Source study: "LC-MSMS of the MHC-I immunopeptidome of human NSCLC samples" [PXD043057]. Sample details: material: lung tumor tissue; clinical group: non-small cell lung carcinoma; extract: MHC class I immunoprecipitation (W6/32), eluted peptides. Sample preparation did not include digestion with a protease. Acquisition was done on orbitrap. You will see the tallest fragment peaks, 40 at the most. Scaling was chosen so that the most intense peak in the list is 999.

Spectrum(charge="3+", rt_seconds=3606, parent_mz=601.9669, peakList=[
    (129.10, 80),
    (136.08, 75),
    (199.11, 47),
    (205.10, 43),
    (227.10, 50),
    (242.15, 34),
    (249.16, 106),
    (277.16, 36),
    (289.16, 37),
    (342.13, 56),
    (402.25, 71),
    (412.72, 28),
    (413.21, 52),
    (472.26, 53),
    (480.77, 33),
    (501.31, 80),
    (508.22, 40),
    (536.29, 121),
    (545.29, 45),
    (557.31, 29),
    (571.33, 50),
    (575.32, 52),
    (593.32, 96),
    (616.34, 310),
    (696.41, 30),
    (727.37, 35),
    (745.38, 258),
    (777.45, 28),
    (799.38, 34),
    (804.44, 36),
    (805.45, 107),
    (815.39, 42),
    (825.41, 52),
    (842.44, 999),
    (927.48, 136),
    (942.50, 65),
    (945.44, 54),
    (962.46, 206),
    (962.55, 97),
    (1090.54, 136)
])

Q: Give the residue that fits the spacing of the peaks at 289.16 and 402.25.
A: Gap: 113.09 | Match: leucine or isoleucine (L/I) | Residue mass: 113.08

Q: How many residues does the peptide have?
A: Number of residues: 16.

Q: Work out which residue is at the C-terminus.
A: N, asparagine.

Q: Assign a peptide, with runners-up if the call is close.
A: FGEKLNGTDPEDVIRN
Certainty: 99%

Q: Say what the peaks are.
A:
842.44 → y7
616.34 → y5
745.38 → y6
962.46 → b9
501.31 → y4
402.25 → y3
342.13 → int DPE
945.44 → b9-NH3
825.41 → y7-NH3
575.32 → b5
413.21 → y7-NH3 2+
227.10 → int PE
199.11 → int PE-CO
205.10 → b2
289.16 → y2
727.37 → y6-H2O
557.31 → b5-H2O
412.72 → y7-H2O 2+

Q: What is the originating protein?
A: Myosin regulatory light polypeptide 9 (MYL9, P24844), residues 90 to 105 (shared; other genes: 2).

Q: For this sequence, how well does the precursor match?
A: A theoretical m/z of 601.9672 puts the error at -0.6 ppm.

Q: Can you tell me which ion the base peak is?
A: What appears at m/z 842.44 is y7, namely the last 7 residues (PEDVIRN), charge 1+.

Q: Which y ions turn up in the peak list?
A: y2, y3, y4, y5, y6 and y7.